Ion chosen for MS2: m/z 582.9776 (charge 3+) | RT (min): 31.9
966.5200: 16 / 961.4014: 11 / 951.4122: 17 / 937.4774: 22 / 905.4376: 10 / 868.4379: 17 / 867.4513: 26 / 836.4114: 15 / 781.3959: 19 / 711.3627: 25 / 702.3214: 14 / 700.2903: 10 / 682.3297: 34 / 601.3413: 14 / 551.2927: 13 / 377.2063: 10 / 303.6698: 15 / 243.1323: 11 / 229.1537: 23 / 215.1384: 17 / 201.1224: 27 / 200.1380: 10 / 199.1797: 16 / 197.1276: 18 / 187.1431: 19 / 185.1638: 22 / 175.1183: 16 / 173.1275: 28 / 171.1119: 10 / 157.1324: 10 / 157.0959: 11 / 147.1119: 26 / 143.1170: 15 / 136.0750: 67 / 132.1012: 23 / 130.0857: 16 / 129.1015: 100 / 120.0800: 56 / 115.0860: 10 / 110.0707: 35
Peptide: SLVHNMVVGVSEGYKK, 0.99
Mods: none; Chemical formula: C77H127N21O23S; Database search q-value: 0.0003; Residues whose order the peaks leave open: S1-L2, V3-N5, G9-V10, S11-K15
Explained peaks: 110.0707: imm H; 129.1015: y1-18; 130.0857: y1-17; 136.0750: imm Y; 147.1119: y1; 157.0959: internal VG; 173.1275: a2; 201.1224: b2; 551.2927: b5; 682.3297: b6; 711.3627: y6; 781.3959: b7; 867.4513: y8; 966.5200: y9

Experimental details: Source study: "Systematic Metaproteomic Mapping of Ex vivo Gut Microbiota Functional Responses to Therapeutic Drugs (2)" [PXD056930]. Protease for the digest: trypsin. Spectra from Orbitrap Exploris 480, fragmentation method HCD.